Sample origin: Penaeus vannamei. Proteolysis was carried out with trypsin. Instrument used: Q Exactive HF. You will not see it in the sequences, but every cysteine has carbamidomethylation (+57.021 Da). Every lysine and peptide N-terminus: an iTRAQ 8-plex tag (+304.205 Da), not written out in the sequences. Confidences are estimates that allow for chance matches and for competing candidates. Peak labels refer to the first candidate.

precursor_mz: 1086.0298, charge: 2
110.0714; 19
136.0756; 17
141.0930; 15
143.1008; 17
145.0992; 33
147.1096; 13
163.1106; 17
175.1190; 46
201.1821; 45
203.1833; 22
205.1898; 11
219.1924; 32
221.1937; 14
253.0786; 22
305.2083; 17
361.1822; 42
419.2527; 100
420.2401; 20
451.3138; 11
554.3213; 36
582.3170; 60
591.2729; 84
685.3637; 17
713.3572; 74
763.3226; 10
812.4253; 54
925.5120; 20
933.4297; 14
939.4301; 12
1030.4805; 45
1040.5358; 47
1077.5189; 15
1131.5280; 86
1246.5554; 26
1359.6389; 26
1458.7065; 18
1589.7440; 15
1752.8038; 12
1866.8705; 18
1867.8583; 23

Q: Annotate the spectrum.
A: 136.0756: imm(Y) | 175.1190: y1+ | 361.1822: y3+ | 419.2527: b1+ | 554.3213: a2+ | 582.3170: b2+ | 591.2729: y5+ | 685.3637: a3+ | 713.3572: b3+ | 763.3226: y7+ | 812.4253: b4+ | 925.5120: b5+ | 933.4297: y9+ | 1030.4805: y10+ | 1040.5358: b6+ | 1077.5189: precursor-NH3++ | 1131.5280: y11+ | 1246.5554: y12+ | 1359.6389: y13+ | 1458.7065: y14+ | 1589.7440: y15+ | 1752.8038: y16+

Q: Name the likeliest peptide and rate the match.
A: NYMVIDTPGLGDTEGER [99%]

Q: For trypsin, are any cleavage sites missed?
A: Count: 0.

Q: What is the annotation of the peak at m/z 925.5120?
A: The peak at m/z 925.5120 belongs to b5+, i.e. the first 5 residues (NYMVI), charge 1+.